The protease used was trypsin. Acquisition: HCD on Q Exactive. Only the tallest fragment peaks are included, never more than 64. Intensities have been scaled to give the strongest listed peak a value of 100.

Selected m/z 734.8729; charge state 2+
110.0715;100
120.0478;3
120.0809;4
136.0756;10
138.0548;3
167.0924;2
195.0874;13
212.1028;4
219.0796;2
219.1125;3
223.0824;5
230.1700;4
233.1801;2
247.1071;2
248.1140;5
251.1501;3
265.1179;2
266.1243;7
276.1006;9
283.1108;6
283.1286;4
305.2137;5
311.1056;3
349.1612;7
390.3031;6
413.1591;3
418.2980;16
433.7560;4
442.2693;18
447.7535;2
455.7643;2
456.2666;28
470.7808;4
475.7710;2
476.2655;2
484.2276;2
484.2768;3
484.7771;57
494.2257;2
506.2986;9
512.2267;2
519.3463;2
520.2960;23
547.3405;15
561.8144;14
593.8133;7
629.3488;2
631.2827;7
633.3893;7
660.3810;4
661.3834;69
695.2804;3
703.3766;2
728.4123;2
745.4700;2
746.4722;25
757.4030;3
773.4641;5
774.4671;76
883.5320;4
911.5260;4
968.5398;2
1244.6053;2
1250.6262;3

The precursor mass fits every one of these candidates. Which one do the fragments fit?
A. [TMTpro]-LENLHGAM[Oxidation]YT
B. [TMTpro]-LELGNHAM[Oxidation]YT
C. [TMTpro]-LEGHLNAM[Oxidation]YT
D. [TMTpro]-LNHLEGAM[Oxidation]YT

A ([TMTpro]-LENLHGAM[Oxidation]YT). Compare the matched b and y ions: 12 for A, 7 for B, 7 for C and 8 for D.

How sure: 99%
Marked peaks:
immonium H 110.0715
immonium Y 136.0756
internal HG-CO 167.0924
internal HG 195.0874
internal AM[Oxidation] 219.0796
internal LH 251.1501
y2-H2O 265.1179
internal HGA 266.1243
internal GAM[Oxidation] 276.1006
internal M[Oxidation]Y-CO 283.1108
y2 283.1286
whole tag 305.2137
internal M[Oxidation]Y 311.1056
a1 390.3031
internal HGAM[Oxidation] 413.1591
b1 418.2980
b5-NH3 2+ 447.7535
b5 2+ 456.2666
b6-H2O 2+ 475.7710
b6-NH3 2+ 476.2655
b6 2+ 484.7771
y5-CH4SO 494.2257
a2 519.3463
b7 2+ 520.2960
b2 547.3405
b8 2+ 593.8133
y6-CH4SO 631.2827
a3 633.3893
b3 661.3834
y6 695.2804
a4 746.4722
b4 774.4671
a5 883.5320
b5 911.5260
b6 968.5398